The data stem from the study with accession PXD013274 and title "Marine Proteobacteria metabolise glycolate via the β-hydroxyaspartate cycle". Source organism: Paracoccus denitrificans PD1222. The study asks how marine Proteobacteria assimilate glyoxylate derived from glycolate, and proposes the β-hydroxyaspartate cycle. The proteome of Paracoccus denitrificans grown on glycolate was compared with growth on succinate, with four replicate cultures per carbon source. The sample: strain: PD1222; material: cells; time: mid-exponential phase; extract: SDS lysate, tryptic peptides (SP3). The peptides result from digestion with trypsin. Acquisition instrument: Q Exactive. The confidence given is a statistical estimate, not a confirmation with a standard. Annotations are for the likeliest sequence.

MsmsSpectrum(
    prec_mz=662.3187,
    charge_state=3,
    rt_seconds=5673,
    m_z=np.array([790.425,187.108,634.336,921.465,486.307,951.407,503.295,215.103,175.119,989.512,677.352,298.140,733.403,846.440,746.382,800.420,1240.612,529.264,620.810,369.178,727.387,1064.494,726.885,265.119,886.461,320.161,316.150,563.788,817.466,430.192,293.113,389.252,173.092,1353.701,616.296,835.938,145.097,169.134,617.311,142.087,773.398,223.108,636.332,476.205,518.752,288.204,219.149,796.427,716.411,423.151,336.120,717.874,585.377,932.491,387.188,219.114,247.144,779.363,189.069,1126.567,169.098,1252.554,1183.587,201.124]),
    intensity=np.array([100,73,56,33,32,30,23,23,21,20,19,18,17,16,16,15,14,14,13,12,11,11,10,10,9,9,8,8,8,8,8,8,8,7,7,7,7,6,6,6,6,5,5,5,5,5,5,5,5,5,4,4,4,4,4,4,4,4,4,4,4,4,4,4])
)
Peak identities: 175.119 = y1; 288.204 = y2; 389.252 = y3; 503.295 = y4; 634.336 = y5; 733.403 = y6; 790.425 = y7; 921.465 = y8; 430.192 = b4; 529.264 = b5; 616.296 = b6; 779.363 = b7; 951.407 = b9; 476.205 = b9^2+; 1064.494 = b10; 1252.554 = b12; 617.311 = y5-NH3; 773.398 = y7-NH3; 298.140 = b3-NH3; 169.098 = int(VS-H2O); 187.108 = int(VS); 189.069 = int(MG); 336.120 = int(YGD); 423.151 = int(SYGD)
Assignment: ADKDVSYGDLMGVMNTLR (confident)
Molecular formula: C83H137N23O29S2
Calculated monoisotopic mass: 1983.9394 Da
Precursor mass error: -2.6 ppm
Explained intensity: 56%
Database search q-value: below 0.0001
Source protein: Biopolymer transport protein ExbD (Pden_0726, A1AZZ4)
Protein's organism: Paracoccus denitrificans
Residues the ladder does not order: A1-D4, G8-D9
Likely co-fragmented peptide: DVTAFVLGGHGDTMVPLTR (3+, m/z 662.68): 215.103 = b2; 316.150 = b3; 387.188 = b4; 486.307 = y4; 585.377 = y5; 716.411 = y6; 817.466 = y7; 932.491 = y8; 989.512 = y9; 1126.567 = y10; 1183.587 = y11; 1240.612 = y12; 1353.701 = y13